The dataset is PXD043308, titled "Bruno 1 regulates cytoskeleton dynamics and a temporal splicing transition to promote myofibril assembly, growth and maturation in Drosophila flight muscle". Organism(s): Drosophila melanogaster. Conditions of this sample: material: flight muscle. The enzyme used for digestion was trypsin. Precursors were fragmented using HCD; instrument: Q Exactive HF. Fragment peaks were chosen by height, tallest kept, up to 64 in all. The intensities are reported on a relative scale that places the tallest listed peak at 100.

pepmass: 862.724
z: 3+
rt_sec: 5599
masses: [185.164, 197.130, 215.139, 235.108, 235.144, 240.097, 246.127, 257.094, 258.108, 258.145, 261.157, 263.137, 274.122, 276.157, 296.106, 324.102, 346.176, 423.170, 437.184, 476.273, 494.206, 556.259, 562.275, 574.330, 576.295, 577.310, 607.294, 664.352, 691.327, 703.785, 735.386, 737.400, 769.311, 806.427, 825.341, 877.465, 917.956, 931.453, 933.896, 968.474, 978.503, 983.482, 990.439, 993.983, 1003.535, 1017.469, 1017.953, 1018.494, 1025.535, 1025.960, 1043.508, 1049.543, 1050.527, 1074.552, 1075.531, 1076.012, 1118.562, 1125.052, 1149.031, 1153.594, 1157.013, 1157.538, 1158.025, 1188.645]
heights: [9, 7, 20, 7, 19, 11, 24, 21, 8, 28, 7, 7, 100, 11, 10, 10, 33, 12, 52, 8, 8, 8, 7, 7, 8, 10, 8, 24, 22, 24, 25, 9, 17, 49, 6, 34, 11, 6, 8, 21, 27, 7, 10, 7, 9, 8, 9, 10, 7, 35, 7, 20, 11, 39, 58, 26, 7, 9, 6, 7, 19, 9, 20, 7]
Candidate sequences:
1. LC[Carbamidomethyl]YVALDFEQEMATAAASTSLEK, carrying a potassium ion in place of a proton (+37.956 Da) at an undetermined site [0.90]
Precursor neutral mass: 2585.150 Da
Labelled peaks: 276.157 -> y2, 476.273 -> y4, 577.310 -> y5, 664.352 -> y6, 735.386 -> y7, 806.427 -> y8, 877.465 -> y9, 978.503 -> y10, 1049.543 -> y11, 933.896 -> y17++, 990.439 -> y18++, 1025.960 -> y19++, 1157.013 -> y21++, 274.122 -> b2, 437.184 -> b3, 607.294 -> b5, 258.145 -> y2-H2O, 246.127 -> a2, 240.097 -> internal EQ-H2O, 258.108 -> internal EQ, 296.106 -> internal C[Carbamidomethyl]Y-CO, 324.102 -> internal C[Carbamidomethyl]Y, 423.170 -> internal C[Carbamidomethyl]YV, 494.206 -> internal C[Carbamidomethyl]YVA